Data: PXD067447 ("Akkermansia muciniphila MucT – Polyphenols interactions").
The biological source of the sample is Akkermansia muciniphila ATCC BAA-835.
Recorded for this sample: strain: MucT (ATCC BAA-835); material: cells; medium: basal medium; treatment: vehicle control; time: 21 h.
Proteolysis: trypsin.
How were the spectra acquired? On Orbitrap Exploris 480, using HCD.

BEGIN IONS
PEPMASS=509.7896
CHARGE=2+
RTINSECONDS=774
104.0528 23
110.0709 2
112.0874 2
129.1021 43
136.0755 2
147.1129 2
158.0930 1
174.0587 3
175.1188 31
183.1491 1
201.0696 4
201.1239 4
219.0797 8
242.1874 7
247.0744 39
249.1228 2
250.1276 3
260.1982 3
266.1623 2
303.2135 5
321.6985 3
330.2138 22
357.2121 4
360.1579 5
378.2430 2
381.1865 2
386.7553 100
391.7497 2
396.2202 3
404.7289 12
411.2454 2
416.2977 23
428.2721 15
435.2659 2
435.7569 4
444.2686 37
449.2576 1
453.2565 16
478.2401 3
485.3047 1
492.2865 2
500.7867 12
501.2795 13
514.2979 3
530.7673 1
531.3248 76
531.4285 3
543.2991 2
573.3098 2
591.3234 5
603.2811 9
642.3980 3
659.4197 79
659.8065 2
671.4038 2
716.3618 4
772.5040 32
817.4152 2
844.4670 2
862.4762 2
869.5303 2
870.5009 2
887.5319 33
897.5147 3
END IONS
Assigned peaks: 175.1188 [y1], 303.2135 [y2], 416.2977 [y3], 531.3248 [y4], 659.4197 [y5], 330.2138 [y5²⁺], 772.5040 [y6], 386.7553 [y6²⁺], 887.5319 [y7], 444.2686 [y7²⁺], 247.0744 [b2], 360.1579 [b3], 603.2811 [b5], 716.3618 [b6], 844.4670 [b7], 158.0930 [y1-NH3], 514.2979 [y4-NH3], 642.3980 [y5-NH3], 321.6985 [y5-NH3²⁺], 378.2430 [y6-NH3²⁺], 870.5009 [y7-NH3], 435.2659 [y7-H2O²⁺], 435.7569 [y7-NH3²⁺], 219.0797 [a2], 500.7867 [precursor-H2O²⁺], 501.2795 [precursor-NH3²⁺], 242.1874 [int. IK], 357.2121 [int. DIK], 485.3047 [int. KDIK], 104.0528 [immonium M], 112.0874 [immonium R-NH3]
Putative peptide: MDIKDIKR
ID confidence: 99%
Chemical formula: C43H79N13O13S
Matched intensity: 79%
Backbone bonds with an ion: 7 of 7
Protein: Ancillary SecYEG translocon subunit/Cell division coordinator CpoB TPR domain-containing protein (Amuc_1056, B2UQZ7)
Species: Akkermansia muciniphila
Neutral mass: 1017.565 Da
Residues whose order the peaks leave open: none